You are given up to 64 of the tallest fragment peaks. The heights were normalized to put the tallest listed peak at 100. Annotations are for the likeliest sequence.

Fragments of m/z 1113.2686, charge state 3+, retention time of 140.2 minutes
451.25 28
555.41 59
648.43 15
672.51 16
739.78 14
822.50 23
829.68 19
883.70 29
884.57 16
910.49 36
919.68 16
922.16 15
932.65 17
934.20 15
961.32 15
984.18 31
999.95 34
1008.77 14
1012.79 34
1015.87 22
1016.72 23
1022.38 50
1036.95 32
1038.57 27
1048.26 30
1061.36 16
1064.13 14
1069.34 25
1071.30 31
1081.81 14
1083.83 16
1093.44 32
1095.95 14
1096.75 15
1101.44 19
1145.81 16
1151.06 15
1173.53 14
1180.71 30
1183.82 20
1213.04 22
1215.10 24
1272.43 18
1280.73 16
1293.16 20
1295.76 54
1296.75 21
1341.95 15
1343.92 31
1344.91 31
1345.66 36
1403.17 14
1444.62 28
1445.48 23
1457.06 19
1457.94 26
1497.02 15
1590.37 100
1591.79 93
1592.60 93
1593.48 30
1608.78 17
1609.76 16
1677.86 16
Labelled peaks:
* 883.70 = y2
* 1012.79 = y3
* 1343.92 = y6
* 672.51 = y6++
* 1457.06 = y7
* 922.16 = y10++
* 1022.38 = y12++
* 1151.06 = y15++
* 1215.10 = y16++
* 1272.43 = y17++
* 1345.66 = y18++
* 648.43 = b3
* 910.49 = b5
* 1038.57 = b6
* 555.41 = b7++
* 1180.71 = b8
* 1295.76 = b9
* 1608.78 = b12
* 1444.62 = b20++
* 1096.75 = y4-NH3
* 1677.86 = b13-H2O
* 932.65 = b14-H2O++
* 884.57 = y2 isotope
* 1296.75 = b9 isotope
* 1344.91 = y6 isotope
* 1609.76 = b12 isotope
Leading candidate: [TMTpro]-SQQFDQAADAELSWITETEK[TMTpro]K[TMTpro], probability 0.99
Chemical formula: C129[13C]21H236N30[15N]6O48
Matched intensity: 40%
Backbone bonds with an ion: 14 of 20
Protein: Dystonin (DST, Q03001)
Residues: 5830-5850
Taxon: Homo sapiens
Observed mass: 3336.784 Da
Order not shown by the fragments: S1-Q3, A10-E11, S13-W14, T16-T18

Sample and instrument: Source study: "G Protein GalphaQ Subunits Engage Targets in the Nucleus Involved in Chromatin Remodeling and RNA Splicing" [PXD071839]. Sample species: Homo sapiens. The sample: strain: HEK293A; material: cells; extract: streptavidin pulldown of biotinylated proteins; multiplexed conditions: Galphaq(Q209L)-TurboID, Galphaq(wild type)-TurboID, TurboID-CaaX control. Protease: trypsin. Acquisition: CID on Orbitrap Fusion. The fragment scans are low resolution (about ±0.5 m/z).